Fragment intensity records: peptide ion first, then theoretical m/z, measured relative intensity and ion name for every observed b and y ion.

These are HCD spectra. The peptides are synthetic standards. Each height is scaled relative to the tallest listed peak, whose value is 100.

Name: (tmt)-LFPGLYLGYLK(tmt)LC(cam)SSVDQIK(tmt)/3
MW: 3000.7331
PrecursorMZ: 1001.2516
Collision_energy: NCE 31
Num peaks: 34
343.254 34 b1
376.276 27 y1
489.360 3 y2
490.323 59 b2
617.418 33 y3
732.445 9 y4
757.481 4 b5
818.479 10 y10++
831.514 3 y5
862.531 21 b11++
875.021 4 y11++
918.546 5 y6
919.073 16 b12++
920.544 3 b6
956.553 4 y12++
985.063 12 y13++
999.089 11 b13++
1005.578 10 y7
1033.628 5 b7
1041.605 7 y14++
1042.605 9 b14++
1086.121 4 b15++
1090.650 4 b8
1123.137 12 y15++
1135.655 4 b16++
1165.608 10 y8
1179.679 5 y16++
1193.168 51 b17++
1208.190 8 y17++
1256.716 91 y18++
1257.198 100 b18++
1278.693 11 y9
1313.740 16 b19++
1330.250 36 y19++

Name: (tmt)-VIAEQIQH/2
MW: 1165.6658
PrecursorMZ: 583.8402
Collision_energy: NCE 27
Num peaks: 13
156.077 100 y1
284.135 21 y2
329.239 8 b1
397.219 7 y3
442.323 6 b2
513.360 10 b3
525.278 2 y4
642.402 18 b4
725.358 2 y6
770.461 54 b5
838.442 2 y7
883.545 48 b6
1011.604 60 b7

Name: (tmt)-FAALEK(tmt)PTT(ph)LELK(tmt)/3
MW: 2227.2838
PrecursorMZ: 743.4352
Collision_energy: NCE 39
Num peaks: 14
376.276 100 y1
377.239 53 b1
448.276 38 b2
489.360 65 y2
519.313 45 b3
559.852 92 b6++
608.379 8 b7++
618.402 31 y3
632.397 30 b4
658.903 20 b8++
731.486 36 y4
734.433 14 y8++
761.440 41 b5
1118.697 9 b6

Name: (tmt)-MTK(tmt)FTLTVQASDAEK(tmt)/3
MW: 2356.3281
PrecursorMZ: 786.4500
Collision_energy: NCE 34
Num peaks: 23
361.211 15 b1
376.276 74 y1
410.262 11 b3++
462.258 4 b2
483.796 15 b4++
505.318 30 y2
534.320 48 b5++
576.355 74 y3
590.862 67 b6++
641.386 100 b7++
690.920 48 b8++
754.949 70 b9++
778.414 74 y5
790.468 22 b10++
819.516 7 b3
833.984 7 b11++
849.452 67 y6
891.497 22 b12++
927.016 4 b13++
977.510 30 y7
1067.632 4 b5
1076.578 11 y8
1177.626 11 y9

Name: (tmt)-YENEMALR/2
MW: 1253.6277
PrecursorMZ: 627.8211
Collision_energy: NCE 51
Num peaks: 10
175.119 100 y1
288.203 9 y2
359.240 6 y3
393.234 34 b1
490.281 11 y4
522.276 57 b2
636.319 61 b3
733.366 3 y6
765.362 48 b4
896.402 5 b5

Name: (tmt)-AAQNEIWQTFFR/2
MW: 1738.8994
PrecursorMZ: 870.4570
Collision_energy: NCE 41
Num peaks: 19
175.119 51 y1
301.207 68 b1
322.187 13 y2
372.244 41 b2
469.256 13 y3
500.303 34 b3
570.303 12 y4
614.346 34 b4
698.362 13 y5
743.389 100 b5
884.441 15 y6
997.525 17 y7
1042.552 12 b7
1126.568 6 y8
1170.610 4 b8
1240.611 8 y9
1271.658 1 b9
1368.670 5 y10
1439.707 10 y11

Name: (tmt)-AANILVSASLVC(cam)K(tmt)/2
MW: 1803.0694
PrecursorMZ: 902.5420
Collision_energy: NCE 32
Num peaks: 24
301.207 44 b1
372.244 39 b2
376.276 41 y1
486.287 86 b3
536.306 74 y2
599.371 90 b4
635.375 37 y3
712.456 100 b5
748.459 19 y4
811.524 74 b6
835.491 37 y5
898.556 24 b7
906.528 27 y6
969.593 13 b8
993.560 88 y7
1056.625 17 b9
1092.628 49 y8
1169.709 8 b10
1205.713 45 y9
1268.778 15 b11
1318.797 10 y10
1428.808 3 b12
1432.839 11 y11
1503.877 9 y12

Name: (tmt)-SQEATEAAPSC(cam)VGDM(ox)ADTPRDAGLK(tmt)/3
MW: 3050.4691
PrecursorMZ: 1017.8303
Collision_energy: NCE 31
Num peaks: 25
317.202 2 b1
376.276 3 y1
445.261 2 b2
493.303 5 y7++
543.827 28 y8++
574.303 4 b3
617.418 6 y4
645.341 4 b4
710.377 12 y11++
746.388 3 b5
796.401 2 y13++
845.935 1 y14++
875.431 5 b6
946.468 7 b7
1017.505 100 b8
1053.511 3 y18++
1086.647 1 y8
1089.030 3 y19++
1153.551 1 y20++
1204.075 4 y21++
1218.036 5 b21++
1239.594 2 y22++
1338.608 2 b24++
1632.737 4 b14
1965.837 1 b17